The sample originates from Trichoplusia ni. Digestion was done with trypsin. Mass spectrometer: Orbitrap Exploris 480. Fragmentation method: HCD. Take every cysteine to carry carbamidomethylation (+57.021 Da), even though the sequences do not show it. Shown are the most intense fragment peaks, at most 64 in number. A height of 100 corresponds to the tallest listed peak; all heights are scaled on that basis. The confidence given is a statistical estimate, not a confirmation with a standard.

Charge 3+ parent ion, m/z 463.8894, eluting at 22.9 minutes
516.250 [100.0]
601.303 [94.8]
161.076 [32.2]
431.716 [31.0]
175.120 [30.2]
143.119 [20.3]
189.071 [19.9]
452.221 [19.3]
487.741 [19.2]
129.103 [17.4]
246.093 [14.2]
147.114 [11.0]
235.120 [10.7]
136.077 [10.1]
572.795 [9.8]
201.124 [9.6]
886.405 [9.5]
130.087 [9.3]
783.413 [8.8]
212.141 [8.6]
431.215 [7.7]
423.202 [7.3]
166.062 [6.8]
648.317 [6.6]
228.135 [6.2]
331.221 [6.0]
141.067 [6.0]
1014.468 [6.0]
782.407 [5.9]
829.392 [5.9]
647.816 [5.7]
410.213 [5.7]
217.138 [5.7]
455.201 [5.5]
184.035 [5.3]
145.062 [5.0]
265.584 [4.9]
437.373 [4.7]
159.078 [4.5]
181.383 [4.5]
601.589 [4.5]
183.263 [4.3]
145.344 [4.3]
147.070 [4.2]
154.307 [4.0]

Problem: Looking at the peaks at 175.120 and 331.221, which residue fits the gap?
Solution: Here the gap is 156.101, a match for arginine (R) with its residue mass of 156.101.

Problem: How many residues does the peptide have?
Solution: A total of 14 residues.

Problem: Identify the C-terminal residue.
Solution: Arginine (R).

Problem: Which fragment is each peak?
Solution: 175.12 is y1 +R, 331.22 is y2 +R, 452.22 is y8++, 487.74 is y9++ +A, 516.25 is y10++ +G, 572.80 is y11++ +L, 601.30 is y12++ +G, 189.07 is b2 +GM, 246.09 is b3 +G, 829.39 is y7-NH3, 886.41 is y8-NH3, 1014.47 is y10-NH3, 161.08 is a2, 228.14 is int. GLG

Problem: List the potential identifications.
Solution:
1. GMGLGAGGAEEERR (99%)

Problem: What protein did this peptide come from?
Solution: Brahma-associated protein of 60 kDa isoform X1 (LOC113508807, A0A7E5X4V9), residues 500 to 513.

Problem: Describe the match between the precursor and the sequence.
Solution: Expected m/z 463.8895; deviation -0.2 ppm.

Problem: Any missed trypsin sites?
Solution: 1 (after R13).